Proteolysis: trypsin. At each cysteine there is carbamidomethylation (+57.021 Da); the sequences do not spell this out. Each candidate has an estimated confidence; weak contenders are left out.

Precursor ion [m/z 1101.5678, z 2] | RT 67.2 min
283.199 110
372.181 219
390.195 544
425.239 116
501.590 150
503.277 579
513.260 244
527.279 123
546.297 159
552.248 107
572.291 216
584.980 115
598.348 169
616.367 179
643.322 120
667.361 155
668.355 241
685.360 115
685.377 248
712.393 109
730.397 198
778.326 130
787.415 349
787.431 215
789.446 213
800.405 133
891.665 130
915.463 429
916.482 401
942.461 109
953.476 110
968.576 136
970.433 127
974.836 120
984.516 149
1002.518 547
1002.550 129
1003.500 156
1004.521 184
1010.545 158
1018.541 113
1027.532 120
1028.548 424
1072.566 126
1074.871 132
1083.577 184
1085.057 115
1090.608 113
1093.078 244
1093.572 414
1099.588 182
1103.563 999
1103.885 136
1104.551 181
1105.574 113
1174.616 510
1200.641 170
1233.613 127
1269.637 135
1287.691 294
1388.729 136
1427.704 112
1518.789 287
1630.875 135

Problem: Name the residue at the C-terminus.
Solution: K, that is, lysine.

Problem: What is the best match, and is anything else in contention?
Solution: LEESLLETLATSQGNILENK
Posterior probability: 99%

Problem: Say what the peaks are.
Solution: 372.181: b3, 390.195: y3, 503.277: y4, 572.291: b5, 598.348: y5-H2O, 616.367: y5, 667.361: b6-H2O, 685.377: b6, 712.393: y6-H2O, 730.397: y6, 787.431: y7, 915.463: b8, 984.516: y9-H2O, 1002.518: y9, 1010.545: b9-H2O, 1028.548: b9, 1093.078: precursor-NH3++, 1093.572: precursor-NH3++ isotope, 1099.588: b10, 1103.563: y10, 1174.616: y11, 1200.641: b11, 1269.637: b12-H2O, 1287.691: b12, 1388.729: y13, 1630.875: y15

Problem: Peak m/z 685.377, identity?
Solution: What appears at m/z 685.377 is b6, namely the first 6 residues (LEESLL), charge 1+.

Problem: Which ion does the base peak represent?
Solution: The ion at m/z 1103.563 is y10, corresponding to the last 10 residues (TSQGNILENK), charge 1+.

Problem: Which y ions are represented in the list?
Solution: y3, y4, y5, y6, y7, y9, y10, y11, y13 and y15.